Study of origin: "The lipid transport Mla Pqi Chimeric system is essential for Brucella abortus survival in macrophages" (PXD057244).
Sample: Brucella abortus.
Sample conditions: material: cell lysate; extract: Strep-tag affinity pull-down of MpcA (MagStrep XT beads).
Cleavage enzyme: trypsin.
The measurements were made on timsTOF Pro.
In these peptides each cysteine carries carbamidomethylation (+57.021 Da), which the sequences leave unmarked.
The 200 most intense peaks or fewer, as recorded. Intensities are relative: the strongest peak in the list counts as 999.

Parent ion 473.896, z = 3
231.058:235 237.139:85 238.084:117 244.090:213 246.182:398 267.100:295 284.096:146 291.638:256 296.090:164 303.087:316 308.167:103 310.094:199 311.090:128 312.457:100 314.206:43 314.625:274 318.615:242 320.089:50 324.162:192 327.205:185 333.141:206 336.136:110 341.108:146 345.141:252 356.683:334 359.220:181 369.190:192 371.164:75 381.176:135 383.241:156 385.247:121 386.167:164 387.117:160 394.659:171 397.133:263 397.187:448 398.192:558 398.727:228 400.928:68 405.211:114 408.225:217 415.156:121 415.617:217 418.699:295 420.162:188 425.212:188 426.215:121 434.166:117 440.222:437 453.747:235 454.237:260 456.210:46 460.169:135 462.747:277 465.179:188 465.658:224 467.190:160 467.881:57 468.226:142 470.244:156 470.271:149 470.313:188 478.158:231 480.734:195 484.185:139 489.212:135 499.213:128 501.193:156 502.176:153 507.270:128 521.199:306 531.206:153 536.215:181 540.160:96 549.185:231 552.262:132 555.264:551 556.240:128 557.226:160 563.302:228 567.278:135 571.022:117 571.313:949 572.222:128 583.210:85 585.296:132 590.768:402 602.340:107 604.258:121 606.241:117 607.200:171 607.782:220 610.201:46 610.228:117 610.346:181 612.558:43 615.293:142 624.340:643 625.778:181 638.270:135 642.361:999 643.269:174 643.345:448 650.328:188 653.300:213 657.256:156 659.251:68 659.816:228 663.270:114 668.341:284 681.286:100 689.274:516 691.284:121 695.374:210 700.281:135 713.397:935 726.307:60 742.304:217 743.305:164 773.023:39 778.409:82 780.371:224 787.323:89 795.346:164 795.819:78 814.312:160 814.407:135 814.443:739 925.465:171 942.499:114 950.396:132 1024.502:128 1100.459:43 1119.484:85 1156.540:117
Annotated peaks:
- 246.182: y(2)
- 383.241: y(3)
- 470.271: y(4)
- 571.313: y(5)
- 642.361: y(6)
- 713.397: y(7)
- 814.443: y(8)
- 942.499: y(9)
- 659.816: y(13)^2
- 606.241: b(6)
- 950.396: b(10)
- 624.340: y(6)-H2O
- 695.374: y(7)-H2O
- 398.727: y(8)-H2O^2
- 925.465: y(9)-NH3
- 462.747: y(9)-H2O^2
- 607.782: y(12)-NH3^2
- 345.141: b(4)-H2O
- 460.169: b(5)-H2O
- 689.274: b(7)-H2O
- 468.226: prec-NH3^3
- 397.187: int(ATSH)
- 425.212: int(TSHV)
Proposed peptide: TSSSDQTAATSHVK (very high)
Formula: C56H94N18O25
Theoretical neutral mass: 1418.6638 Da
Cleavages seen: 9 of 13
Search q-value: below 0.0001
From protein: Lipoprotein, hypothetical (BruAb1_2120, Q57AB8)
Residues: 34-47
Organism: Brucella abortus
Neutral mass: 1418.666 Da
Residues the ladder does not order: S2-D5, V13-K14